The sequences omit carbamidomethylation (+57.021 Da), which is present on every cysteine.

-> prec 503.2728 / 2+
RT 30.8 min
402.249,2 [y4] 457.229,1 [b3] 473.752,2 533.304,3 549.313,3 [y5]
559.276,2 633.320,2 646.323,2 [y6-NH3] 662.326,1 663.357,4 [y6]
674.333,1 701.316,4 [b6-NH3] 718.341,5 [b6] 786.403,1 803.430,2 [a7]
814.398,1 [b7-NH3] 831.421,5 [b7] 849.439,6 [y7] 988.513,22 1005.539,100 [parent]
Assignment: RWNFGGLR (confidence 99%)
Calculated monoisotopic mass: 1004.5304 Da
Cleavages seen: 6 of 7
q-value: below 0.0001
Protein: Large ribosomal subunit protein uL3 (rplC, Q9A8V3)
Position in protein: 130-137
Species: Caulobacter vibrioides
Neutral mass: 1004.531 Da
Residues whose order the peaks leave open: none

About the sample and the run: The sample was prepared from Caulobacter vibrioides NA1000. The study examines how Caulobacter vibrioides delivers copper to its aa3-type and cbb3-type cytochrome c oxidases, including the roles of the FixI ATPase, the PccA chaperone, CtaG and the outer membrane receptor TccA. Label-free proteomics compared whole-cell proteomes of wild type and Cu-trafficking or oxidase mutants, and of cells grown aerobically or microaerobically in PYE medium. Sample conditions: strain: NA1000; material: whole cells. Digestion was done with trypsin. Measurements were performed with timsTOF Pro as the instrument.